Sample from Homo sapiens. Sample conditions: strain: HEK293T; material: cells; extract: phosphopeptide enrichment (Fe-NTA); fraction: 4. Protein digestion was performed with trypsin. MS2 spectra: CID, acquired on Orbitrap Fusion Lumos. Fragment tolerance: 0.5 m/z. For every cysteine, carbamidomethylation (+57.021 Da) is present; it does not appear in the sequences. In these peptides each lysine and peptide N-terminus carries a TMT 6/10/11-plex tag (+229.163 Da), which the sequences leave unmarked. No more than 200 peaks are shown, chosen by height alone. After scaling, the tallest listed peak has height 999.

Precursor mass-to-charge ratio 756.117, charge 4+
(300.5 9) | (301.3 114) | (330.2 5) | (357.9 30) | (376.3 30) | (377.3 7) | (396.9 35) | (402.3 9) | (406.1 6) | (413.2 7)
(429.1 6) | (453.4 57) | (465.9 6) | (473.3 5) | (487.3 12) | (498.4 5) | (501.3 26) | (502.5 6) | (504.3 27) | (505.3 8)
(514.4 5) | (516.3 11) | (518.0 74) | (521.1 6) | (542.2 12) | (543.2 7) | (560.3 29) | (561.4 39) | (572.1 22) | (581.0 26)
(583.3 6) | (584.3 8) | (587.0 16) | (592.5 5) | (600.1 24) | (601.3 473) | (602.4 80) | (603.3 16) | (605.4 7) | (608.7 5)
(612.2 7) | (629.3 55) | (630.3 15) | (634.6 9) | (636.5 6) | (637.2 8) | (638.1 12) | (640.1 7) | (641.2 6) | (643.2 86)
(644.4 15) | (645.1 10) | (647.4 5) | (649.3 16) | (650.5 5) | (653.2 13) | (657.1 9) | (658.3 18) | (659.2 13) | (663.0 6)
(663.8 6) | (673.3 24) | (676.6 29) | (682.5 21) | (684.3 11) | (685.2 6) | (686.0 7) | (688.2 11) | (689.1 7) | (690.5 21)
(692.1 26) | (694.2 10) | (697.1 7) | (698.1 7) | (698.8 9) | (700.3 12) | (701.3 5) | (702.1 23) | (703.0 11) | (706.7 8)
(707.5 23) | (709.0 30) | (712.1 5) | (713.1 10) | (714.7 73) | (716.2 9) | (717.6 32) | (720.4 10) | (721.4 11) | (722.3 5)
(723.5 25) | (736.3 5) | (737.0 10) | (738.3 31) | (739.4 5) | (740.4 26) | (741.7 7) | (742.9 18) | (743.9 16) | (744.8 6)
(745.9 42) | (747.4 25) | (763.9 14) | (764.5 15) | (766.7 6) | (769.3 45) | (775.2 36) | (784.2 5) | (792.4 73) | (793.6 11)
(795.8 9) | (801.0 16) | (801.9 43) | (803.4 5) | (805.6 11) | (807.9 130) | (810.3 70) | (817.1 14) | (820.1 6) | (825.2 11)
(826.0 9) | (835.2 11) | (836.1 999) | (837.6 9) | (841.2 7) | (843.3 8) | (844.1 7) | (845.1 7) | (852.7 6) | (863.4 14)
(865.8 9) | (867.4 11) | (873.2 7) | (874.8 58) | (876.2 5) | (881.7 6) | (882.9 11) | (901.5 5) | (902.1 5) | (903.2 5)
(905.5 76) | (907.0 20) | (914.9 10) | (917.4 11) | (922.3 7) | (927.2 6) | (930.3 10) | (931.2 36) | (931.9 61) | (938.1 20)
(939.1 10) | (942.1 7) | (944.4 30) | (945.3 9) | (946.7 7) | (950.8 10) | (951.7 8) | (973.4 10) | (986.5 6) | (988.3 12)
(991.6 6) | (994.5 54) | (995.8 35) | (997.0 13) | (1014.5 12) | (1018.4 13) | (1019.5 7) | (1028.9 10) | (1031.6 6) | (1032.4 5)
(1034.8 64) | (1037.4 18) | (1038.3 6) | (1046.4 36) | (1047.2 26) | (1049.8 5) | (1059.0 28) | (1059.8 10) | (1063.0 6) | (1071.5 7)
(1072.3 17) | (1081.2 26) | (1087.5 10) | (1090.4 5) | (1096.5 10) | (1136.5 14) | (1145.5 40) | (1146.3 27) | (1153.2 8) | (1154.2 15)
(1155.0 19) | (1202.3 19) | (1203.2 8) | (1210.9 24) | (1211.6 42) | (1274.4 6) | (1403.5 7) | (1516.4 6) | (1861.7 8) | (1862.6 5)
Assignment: TAVQYIESSDS(+79.97)EEIETSELPQK
Conf.: 45%
Lower-ranked matches: TAVQYIESS(+79.97)DSEEIETSELPQK (35%); TAVQYIES(+79.97)SDSEEIETSELPQK (15%)
Too few site-determining ions to place the modification firmly.
Source protein: Helicase-like transcription factor (HLTF, Q14527)
Species: Homo sapiens
Observed mass: 3020.439 Da
Matched peaks for the leading candidate: 301.3 = y3(2+) | 376.3 = y1 | 377.3 = y1+i | 501.3 = b3 | 504.3 = y2 | 505.3 = y2+i | 601.3 = y3 | 602.4 = y3+i | 629.3 = b4 | 630.3 = b4+i | 745.9 = b11(2+) | 792.4 = b5 | 793.6 = b5+i | 810.3 = b12(2+) | 874.8 = b13(2+) | 905.5 = b6 | 994.5 = y15(2+) | 1046.4 = b16(2+) | 1059.0 = y16(2+) | 1145.5 = b18-H2O(2+)